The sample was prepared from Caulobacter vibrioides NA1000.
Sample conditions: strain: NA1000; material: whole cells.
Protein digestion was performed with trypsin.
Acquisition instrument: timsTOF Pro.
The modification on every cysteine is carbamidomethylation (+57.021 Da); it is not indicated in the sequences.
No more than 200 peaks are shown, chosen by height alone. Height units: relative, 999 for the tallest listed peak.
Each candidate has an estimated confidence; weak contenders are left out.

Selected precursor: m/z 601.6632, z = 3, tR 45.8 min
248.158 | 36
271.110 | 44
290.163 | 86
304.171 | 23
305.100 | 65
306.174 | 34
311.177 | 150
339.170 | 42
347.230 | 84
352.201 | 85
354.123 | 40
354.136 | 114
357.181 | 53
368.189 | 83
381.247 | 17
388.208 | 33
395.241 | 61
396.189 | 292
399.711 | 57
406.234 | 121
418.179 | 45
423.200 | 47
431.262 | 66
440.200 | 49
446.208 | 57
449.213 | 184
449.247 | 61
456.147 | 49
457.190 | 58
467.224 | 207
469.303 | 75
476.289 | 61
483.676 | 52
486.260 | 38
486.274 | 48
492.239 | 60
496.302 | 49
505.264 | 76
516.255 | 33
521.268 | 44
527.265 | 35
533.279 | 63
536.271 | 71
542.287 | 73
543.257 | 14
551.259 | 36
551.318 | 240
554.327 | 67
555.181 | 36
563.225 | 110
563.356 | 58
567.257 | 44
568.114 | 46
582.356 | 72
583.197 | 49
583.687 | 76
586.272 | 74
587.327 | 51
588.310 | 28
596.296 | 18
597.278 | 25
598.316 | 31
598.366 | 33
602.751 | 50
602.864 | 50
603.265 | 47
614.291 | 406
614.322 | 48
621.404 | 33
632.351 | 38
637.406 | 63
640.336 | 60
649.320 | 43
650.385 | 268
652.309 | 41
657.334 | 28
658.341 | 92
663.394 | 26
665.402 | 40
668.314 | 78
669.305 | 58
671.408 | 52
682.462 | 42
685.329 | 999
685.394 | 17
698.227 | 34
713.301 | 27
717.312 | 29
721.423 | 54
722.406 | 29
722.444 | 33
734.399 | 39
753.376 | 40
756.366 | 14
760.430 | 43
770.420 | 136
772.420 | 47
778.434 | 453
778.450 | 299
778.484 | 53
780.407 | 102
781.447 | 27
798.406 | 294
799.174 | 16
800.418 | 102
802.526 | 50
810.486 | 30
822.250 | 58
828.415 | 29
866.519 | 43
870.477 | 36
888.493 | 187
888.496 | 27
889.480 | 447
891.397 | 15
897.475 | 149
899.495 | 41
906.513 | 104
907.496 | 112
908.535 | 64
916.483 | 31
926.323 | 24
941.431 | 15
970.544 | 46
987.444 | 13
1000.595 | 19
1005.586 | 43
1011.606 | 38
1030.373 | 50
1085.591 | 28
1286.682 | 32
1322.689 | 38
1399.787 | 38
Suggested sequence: DHTLFALVQGAVGFVTK
P(correct): 0.99
Modified residues: none
Calculated mass: 1801.9727 Da
Mass error: -2.7 ppm
Intensity explained: 45%
Cleavages seen: 12 of 16
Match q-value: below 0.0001
Protein's organism: Caulobacter vibrioides
Labelled peaks: 685.329 [b6]; 889.480 [y9-NH3]; 614.291 [b5]; 778.450 [y8]; 798.406 [b7]; 650.385 [y6]; 551.318 [y5]; 467.224 [b4]; 888.493 [y9-H2O]; 449.213 [b4-H2O]; 897.475 [b8]; 770.420 [a7]; 354.136 [b3]; 906.513 [y9]; 780.407 [b7-H2O]; 347.230 [y3]; 431.262 [FALV internal]; 533.279 [b10-NH3 2+]; 449.247 [b8 2+]; 476.289 [y4-H2O]; 399.711 [b7 2+]; 721.423 [y7]; 760.430 [y8-H2O]; 1005.586 [y10]; 248.158 [y2]; 657.334 [a6]